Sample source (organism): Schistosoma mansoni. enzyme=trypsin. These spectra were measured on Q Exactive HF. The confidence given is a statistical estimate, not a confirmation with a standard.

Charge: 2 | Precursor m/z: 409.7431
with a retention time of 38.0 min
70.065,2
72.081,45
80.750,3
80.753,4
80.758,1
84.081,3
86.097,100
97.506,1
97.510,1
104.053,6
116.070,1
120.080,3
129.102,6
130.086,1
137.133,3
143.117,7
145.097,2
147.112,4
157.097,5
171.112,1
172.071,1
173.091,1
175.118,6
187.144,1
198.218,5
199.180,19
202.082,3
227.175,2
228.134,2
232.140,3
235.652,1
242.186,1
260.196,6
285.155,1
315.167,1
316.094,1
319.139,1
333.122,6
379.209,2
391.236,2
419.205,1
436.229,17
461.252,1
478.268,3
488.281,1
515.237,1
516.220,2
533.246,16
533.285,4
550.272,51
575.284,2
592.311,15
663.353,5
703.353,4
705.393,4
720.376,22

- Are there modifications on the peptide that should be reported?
  No, there is none to report.

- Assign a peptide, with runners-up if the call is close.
  LINSMLK, very strong

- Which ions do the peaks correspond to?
  y1 = 147.112, y2 = 260.196, y3 = 391.236, y4 = 478.268, y5 = 592.311, y6 = 705.393, b2 = 227.175, y1-H2O = 129.102, y1-NH3 = 130.086, y2-H2O = 242.186, y5-NH3 = 575.284, a2 = 199.180, internal INS = 315.167, internal NSM = 333.122, Imm-K-NH3 = 84.081, Imm-L/I = 86.097, Imm-M = 104.053
Likely interfering peptide: VGINGFGR, charge 2, m/z 410.23; its peaks: b2 = 157.097, y1 = 175.118, y2 = 232.140, y3 = 379.209, y4 = 436.229, y5 = 550.272, y6 = 663.353, y7 = 720.376